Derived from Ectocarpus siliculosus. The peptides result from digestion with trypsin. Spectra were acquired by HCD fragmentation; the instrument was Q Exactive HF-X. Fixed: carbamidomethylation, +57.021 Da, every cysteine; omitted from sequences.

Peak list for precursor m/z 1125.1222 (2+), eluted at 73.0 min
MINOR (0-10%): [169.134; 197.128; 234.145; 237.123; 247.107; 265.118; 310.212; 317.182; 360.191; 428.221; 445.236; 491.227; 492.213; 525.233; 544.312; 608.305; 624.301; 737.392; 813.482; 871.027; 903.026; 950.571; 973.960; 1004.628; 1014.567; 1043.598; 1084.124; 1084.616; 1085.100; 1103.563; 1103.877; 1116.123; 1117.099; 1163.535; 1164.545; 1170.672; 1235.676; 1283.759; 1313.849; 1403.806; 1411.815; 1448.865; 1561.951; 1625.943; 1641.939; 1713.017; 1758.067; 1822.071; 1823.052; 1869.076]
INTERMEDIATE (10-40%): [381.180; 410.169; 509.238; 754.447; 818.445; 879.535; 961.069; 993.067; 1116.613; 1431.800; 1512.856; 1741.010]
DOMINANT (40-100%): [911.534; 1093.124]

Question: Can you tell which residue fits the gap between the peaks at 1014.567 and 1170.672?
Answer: The residue mass of arginine (R) is 156.101, which matches the gap of 156.105.

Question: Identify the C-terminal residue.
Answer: The residue is lysine (K).

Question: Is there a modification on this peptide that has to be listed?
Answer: Yes, this peptide carries oxidation on M17.

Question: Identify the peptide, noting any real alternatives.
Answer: YTYPVLTQLRPVPLVQM[+15.9949]SK (99%)

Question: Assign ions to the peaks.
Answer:
169.134 → internal PV-CO
197.128 → internal PV
234.145 → y(2)
237.123 → a(2)
247.107 → b(2)-H2O
265.118 → b(2)
310.212 → internal PVL
317.182 → y(3)-CH4SO
360.191 → internal YPV
381.180 → y(3)
410.169 → b(3)-H2O
491.227 → y(4)-H2O
492.213 → y(4)-NH3
509.238 → y(4)
525.233 → b(4)
544.312 → y(5)-CH4SO
608.305 → y(5)
624.301 → b(5)
737.392 → b(6)
754.447 → y(7)-CH4SO
813.482 → y(14) 2+
818.445 → y(7)
879.535 → y(16)-CH4SO 2+
903.026 → y(16)-NH3 2+
911.534 → y(16) 2+
950.571 → y(9)-CH4SO
961.069 → y(17)-CH4SO 2+
993.067 → y(17) 2+
1014.567 → y(9)
1043.598 → y(18) 2+
1093.124 → prec-CH4SO 2+
1116.123 → prec-H2O 2+
1116.613 → prec-NH3 2+
1170.672 → y(10)
1235.676 → b(10)
1283.759 → y(11)
1403.806 → a(12)
1411.815 → y(12)
1431.800 → b(12)
1448.865 → y(13)-CH4SO
1512.856 → y(13)
1561.951 → y(14)-CH4SO
1625.943 → y(14)
1641.939 → b(14)
1713.017 → a(15)
1741.010 → b(15)
1758.067 → y(16)-CH4SO
1822.071 → y(16)
1869.076 → b(16)

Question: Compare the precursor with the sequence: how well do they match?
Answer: m/z calculated: 1125.1218. Resulting error: +0.4 ppm.